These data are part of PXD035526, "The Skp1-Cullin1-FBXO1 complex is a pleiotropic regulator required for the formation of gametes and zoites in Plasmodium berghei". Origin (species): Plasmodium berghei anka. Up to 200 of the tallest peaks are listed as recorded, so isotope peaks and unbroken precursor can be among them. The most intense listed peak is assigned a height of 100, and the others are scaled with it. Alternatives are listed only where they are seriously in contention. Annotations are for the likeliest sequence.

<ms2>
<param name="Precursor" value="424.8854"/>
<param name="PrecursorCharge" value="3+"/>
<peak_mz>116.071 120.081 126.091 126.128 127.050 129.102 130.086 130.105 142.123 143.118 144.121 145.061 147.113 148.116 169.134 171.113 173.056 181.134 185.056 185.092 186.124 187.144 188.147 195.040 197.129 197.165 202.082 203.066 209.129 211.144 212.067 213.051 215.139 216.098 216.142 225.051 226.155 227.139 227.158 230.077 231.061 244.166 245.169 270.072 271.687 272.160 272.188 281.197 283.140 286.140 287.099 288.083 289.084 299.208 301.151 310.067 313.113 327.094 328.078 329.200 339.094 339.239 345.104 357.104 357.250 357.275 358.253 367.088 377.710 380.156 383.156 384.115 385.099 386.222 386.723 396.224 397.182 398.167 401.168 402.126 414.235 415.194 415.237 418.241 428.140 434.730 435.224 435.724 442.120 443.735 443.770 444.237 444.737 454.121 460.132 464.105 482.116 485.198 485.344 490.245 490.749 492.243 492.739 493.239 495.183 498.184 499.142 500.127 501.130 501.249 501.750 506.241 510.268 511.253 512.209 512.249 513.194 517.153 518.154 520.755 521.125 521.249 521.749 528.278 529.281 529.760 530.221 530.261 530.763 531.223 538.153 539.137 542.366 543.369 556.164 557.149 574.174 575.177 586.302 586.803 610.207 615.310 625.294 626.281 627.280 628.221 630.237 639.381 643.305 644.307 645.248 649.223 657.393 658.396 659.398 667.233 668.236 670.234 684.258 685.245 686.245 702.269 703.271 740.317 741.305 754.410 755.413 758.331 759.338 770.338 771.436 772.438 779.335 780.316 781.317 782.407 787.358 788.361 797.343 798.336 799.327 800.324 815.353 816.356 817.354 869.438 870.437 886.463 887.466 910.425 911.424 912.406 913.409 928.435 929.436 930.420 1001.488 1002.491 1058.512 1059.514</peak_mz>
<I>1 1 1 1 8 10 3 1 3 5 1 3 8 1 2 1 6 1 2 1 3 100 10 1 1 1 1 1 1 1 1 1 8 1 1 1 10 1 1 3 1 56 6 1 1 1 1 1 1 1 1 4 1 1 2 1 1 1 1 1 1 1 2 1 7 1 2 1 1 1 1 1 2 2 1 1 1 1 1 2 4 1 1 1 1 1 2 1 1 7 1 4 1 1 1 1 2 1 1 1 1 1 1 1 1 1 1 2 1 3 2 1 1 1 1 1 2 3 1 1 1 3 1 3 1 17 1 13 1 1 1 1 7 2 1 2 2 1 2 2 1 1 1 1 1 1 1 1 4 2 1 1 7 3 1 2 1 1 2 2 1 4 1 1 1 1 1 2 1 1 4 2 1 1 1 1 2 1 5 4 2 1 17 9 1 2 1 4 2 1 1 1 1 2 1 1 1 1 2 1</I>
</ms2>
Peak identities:
147.113: y1
244.166: y2
357.250: y3
485.344: y4
542.366: y5
271.687: y5++
657.393: y6
329.200: y6++
771.436: y7
386.222: y7++
886.463: y8
443.735: y8++
1001.488: y9
501.249: y9++
1058.512: y10
529.760: y10++
586.302: y11++
215.139: b2
272.160: b3
129.102: y1-H2O
130.086: y1-NH3
226.155: y2-H2O
227.139: y2-NH3
339.239: y3-H2O
754.410: y7-NH3
377.710: y7-NH3++
869.438: y8-NH3
434.730: y8-H2O++
435.224: y8-NH3++
492.243: y9-H2O++
492.739: y9-NH3++
520.755: y10-H2O++
521.249: y10-NH3++
197.129: b2-H2O
506.241: b10-H2O++
187.144: a2
143.118: internal-LG-CO
145.061: internal-GD-CO
171.113: internal-LG
173.056: internal-GD
186.124: internal-GK
202.082: internal-DN-CO
203.066: internal-DD-CO
211.144: internal-IP
230.077: internal-DN
231.061: internal-DD
286.140: internal-LGD
287.099: internal-NN[Deamidated]G
288.083: internal-GDD
299.208: internal-GKI
301.151: internal-N[Deamidated]GK
345.104: internal-DDN
401.168: internal-LGDD
402.126: internal-GDDN
414.235: internal-N[Deamidated]GKI
415.194: internal-NN[Deamidated]GK
460.132: internal-DDNN[Deamidated]
130.105: y1-H2O isotope
144.121: internal-LG-CO isotope
148.116: y1 isotope
188.147: a2 isotope
216.142: b2 isotope
227.158: y2-H2O isotope
245.169: y2 isotope
272.188: y5++ isotope
289.084: internal-GDD isotope
358.253: y3 isotope
386.723: y7++ isotope
415.237: internal-N[Deamidated]GKI isotope
435.724: y8-NH3++ isotope
444.237: y8++ isotope
444.737: y8++ 2nd isotope
493.239: y9-NH3++ isotope
501.750: y9++ isotope
521.749: y10-NH3++ isotope
530.261: y10++ isotope
530.763: y10++ 2nd isotope
543.369: y5 isotope
586.803: y11++ isotope
658.396: y6 isotope
659.398: y6 2nd isotope
755.413: y7-NH3 isotope
772.438: y7 isotope
870.437: y8-NH3 isotope
887.466: y8 isotope
1002.491: y9 isotope
1059.514: y10 isotope
Possible peptides:
  TLGDDNN[Deamidated]GKIPK	firm
PTMs: deamidation on N7
Chemical formula: C53H89N15O21
Precursor mass error: -1.1 ppm
Explained intensity: 71%
Bond coverage: 11 of 11
Neutral mass: 1271.634 Da